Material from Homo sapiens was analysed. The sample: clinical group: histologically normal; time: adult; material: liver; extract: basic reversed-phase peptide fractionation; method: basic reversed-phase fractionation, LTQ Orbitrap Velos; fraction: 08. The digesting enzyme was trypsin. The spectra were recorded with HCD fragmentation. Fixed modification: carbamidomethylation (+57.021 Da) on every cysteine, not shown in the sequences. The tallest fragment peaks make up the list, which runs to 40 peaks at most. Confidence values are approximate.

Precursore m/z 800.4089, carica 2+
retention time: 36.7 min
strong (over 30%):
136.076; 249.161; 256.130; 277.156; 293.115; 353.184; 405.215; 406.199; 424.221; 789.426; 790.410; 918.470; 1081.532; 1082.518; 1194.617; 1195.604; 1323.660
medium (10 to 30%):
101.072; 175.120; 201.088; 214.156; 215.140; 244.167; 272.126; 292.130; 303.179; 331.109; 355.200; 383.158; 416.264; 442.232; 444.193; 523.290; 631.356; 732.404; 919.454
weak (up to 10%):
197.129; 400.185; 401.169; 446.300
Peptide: IYQ(deam)IYEGTSQIQR 99%
Formula: C71H110N18O24; Theoretical neutral mass: 1598.7940 Da; Precursor mass error: +5.8 ppm; Source protein: Medium-chain specific acyl-CoA dehydrogenase, mitochondrial (ACADM, P11310); Species: Homo sapiens; Observed mass: 1598.803 Da
Fragment assignments: 101.072 imm(Q), 136.076 imm(Y), 175.120 y1, 249.161 a2, 277.156 b2, 293.115 int. YQ(deam), 303.179 y2, 406.199 b3, 416.264 y3, 631.356 y5, 732.404 y6, 789.426 y7, 918.470 y8, 1081.532 y9, 1194.617 y10, 1323.660 y11